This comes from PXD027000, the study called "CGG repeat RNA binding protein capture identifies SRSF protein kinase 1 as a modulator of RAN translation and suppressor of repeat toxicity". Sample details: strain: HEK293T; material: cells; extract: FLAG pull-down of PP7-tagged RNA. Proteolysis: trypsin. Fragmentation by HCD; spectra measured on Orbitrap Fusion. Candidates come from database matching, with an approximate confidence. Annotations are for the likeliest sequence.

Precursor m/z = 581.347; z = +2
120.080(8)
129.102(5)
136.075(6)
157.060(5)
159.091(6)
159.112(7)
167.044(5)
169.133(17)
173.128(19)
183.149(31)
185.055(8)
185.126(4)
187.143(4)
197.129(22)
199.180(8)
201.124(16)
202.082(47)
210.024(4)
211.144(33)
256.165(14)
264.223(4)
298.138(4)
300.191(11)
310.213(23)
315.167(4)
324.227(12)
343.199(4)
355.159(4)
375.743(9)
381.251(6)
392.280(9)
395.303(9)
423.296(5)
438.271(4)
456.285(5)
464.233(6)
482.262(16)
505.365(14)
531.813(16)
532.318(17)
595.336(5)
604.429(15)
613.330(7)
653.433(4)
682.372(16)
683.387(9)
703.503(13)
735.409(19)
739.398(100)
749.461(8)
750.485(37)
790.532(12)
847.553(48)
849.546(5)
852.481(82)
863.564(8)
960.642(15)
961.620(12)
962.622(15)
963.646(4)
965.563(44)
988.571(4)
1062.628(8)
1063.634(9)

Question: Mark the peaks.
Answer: 185.126 [y1], 256.165 [y2], 482.262 [y4], 595.336 [y5], 682.372 [y6], 739.398 [y7], 852.481 [y8], 965.563 [y9], 1062.628 [y10], 531.813 [y10²⁺], 197.129 [b2], 310.213 [b3], 423.296 [b4], 169.133 [a2], 395.303 [a4], 298.138 [internal PEA], 324.227 [internal PLI], 381.251 [internal PLIG], 532.318 [y10²⁺ M+1], 1063.634 [y10 M+1]

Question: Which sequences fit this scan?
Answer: VPLIGSLPEAR(+10) [99%]